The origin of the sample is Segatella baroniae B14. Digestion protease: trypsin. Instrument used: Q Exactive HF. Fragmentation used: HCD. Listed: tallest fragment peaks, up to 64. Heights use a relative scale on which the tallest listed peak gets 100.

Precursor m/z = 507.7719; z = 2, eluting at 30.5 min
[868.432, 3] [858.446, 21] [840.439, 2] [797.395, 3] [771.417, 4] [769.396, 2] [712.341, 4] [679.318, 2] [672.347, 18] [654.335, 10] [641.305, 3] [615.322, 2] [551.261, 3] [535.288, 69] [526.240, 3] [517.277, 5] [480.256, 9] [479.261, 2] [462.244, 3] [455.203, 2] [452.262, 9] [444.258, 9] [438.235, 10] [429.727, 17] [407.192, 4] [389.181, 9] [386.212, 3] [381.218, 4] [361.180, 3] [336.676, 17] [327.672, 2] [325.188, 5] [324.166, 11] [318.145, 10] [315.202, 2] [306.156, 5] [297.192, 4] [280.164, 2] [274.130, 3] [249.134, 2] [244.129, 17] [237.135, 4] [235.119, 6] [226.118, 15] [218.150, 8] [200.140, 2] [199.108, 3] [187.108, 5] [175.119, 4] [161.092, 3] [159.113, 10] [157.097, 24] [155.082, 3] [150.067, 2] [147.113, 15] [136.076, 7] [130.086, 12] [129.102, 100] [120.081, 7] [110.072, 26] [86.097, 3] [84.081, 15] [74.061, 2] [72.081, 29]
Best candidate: GVSVHPGYAK (very high, 99%)
Modifications: none
Molecular formula: C46H71N13O13
Calculated monoisotopic mass: 1013.5294 Da
Precursor mass error: -0.2 ppm
Explained intensity: 86%
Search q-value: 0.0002
Source protein: Peptidase T (pepT, D8DUS1)
Location: 218-227
Protein's organism: Segatella baroniae
Assigned peaks: 72.081 imm(V); 84.081 imm(K-NH3); 110.072 imm(H); 129.102 a(2); 130.086 y(1)-NH3; 136.076 imm(Y); 147.113 y(1); 155.082 internal PG; 157.097 b(2); 159.113 internal VS-CO; 187.108 internal VS; 200.140 y(2)-H2O; 218.150 y(2); 226.118 b(3)-H2O; 235.119 internal HP; 237.135 internal VH; 244.129 b(3); 306.156 internal SVH-H2O; 318.145 internal PGY; 324.166 internal SVH; 325.188 b(4)-H2O; 336.676 y(6)²⁺; 381.218 y(3); 386.212 y(7)²⁺; 389.181 internal PGYA; 429.727 y(8)²⁺; 438.235 y(4); 452.262 a(5); 455.203 internal HPGY; 462.244 b(5)-H2O; 479.261 y(9)²⁺; 480.256 b(5); 535.288 y(5); 672.347 y(6); 769.396 a(8); 771.417 y(7); 797.395 b(8); 840.439 y(8)-H2O; 858.446 y(8); 868.432 b(9)